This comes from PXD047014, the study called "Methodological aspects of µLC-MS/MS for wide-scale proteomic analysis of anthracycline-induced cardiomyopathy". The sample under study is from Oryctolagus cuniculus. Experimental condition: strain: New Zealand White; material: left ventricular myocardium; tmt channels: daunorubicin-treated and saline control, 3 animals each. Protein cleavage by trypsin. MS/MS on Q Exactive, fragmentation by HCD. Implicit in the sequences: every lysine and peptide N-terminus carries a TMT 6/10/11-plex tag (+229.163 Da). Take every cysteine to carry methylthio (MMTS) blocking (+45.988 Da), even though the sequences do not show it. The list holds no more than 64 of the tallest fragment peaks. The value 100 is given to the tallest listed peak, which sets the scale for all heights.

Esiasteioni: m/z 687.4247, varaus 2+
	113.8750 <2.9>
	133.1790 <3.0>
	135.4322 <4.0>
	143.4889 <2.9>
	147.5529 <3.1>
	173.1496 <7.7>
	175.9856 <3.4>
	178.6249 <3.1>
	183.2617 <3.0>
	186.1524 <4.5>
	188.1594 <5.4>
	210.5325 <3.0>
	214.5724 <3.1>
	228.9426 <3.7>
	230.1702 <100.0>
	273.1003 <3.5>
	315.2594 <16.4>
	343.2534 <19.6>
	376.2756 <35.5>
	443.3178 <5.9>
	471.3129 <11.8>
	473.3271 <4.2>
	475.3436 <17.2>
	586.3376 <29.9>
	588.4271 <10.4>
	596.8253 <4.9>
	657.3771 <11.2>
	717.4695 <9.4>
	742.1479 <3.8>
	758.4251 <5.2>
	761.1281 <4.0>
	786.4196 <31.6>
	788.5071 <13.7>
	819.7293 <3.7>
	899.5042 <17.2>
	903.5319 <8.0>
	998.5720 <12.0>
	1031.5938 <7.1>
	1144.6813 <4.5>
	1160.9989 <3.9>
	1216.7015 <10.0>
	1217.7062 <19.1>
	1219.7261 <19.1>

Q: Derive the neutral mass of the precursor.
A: Neutral mass: 1372.835 Da; formula: (m/z − 1.00728) × 2.

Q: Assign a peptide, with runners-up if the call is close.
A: LQDAEIVK
Match confidence: 99%
Lower-ranked matches: none found

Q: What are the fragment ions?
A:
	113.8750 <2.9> [none]
	133.1790 <3.0> [none]
	135.4322 <4.0> [none]
	143.4889 <2.9> [none]
	147.5529 <3.1> [none]
	173.1496 <7.7> [none]
	175.9856 <3.4> [none]
	178.6249 <3.1> [none]
	183.2617 <3.0> [none]
	186.1524 <4.5> [none]
	188.1594 <5.4> [none]
	210.5325 <3.0> [none]
	214.5724 <3.1> [none]
	228.9426 <3.7> [none]
	230.1702 <100.0> [intact tag]
	273.1003 <3.5> [none]
	315.2594 <16.4> [a1]
	343.2534 <19.6> [b1]
	376.2756 <35.5> [y1]
	443.3178 <5.9> [a2]
	471.3129 <11.8> [b2]
	473.3271 <4.2> [none]
	475.3436 <17.2> [y2]
	586.3376 <29.9> [b3]
	588.4271 <10.4> [y3]
	596.8253 <4.9> [none]
	657.3771 <11.2> [b4]
	717.4695 <9.4> [y4]
	742.1479 <3.8> [none]
	758.4251 <5.2> [a5]
	761.1281 <4.0> [none]
	786.4196 <31.6> [b5]
	788.5071 <13.7> [y5]
	819.7293 <3.7> [none]
	899.5042 <17.2> [b6]
	903.5319 <8.0> [y6]
	998.5720 <12.0> [b7]
	1031.5938 <7.1> [y7]
	1144.6813 <4.5> [none]
	1160.9989 <3.9> [none]
	1216.7015 <10.0> [none]
	1217.7062 <19.1> [none]
	1219.7261 <19.1> [none]

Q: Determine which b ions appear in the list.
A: b1, b2, b3, b4, b5, b6 and b7.

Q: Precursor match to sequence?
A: The computed m/z is 687.4239; the error is therefore +1.2 ppm.

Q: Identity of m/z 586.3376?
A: m/z 586.3376 is labelled b3, which refers to the first 3 residues (LQD), charge 1+.

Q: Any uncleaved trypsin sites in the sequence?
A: No missed cleavages.